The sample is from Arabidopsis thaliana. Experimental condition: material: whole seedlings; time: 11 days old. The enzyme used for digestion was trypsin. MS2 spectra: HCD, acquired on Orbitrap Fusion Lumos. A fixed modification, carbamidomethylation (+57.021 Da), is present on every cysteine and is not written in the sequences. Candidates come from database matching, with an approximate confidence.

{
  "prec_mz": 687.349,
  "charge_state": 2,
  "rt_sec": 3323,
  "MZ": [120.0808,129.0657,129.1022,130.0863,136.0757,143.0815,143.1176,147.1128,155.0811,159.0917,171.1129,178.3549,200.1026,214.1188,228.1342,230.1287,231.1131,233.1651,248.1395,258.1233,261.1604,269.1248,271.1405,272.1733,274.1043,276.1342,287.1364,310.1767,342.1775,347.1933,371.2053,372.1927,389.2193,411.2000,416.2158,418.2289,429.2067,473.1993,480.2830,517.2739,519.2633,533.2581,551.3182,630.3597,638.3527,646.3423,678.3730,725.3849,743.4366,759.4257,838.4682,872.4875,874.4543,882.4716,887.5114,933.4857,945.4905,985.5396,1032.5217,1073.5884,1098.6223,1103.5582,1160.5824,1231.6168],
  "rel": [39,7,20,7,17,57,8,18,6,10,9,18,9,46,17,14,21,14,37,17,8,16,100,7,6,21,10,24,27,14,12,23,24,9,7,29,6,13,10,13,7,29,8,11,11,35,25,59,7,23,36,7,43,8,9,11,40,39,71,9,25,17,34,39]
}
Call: (+43.01)-VAGASADILDAAEK - 0.90
Modifications: carbamylation on the N-terminus
Formula: C57H96N16O23
Calculated mass: 1372.6834 Da
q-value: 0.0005
Order taken from the database: A12-E13
Identified fragments:
y1 +K 147.11
y3 +AE 347.19
y4 +A 418.23
y5 +D 533.26
y6 +L 646.34
y7 +I 759.43
y8 +D 874.45
y9 +A 945.49
y10 +S 1032.52
y11 +A 1103.56
y12 +G 1160.58
y13 +A 1231.62
b1 +(+43.01)-V 143.08
b2 +A 214.12
b3 +G 271.14
b4 +A 342.18
b5 +S 429.21
y1-H2O 129.10
y1-NH3 130.09
b5-H2O 411.20
internal AG 129.07
internal AGA 200.10
internal SAD 274.10
internal AGAS 287.14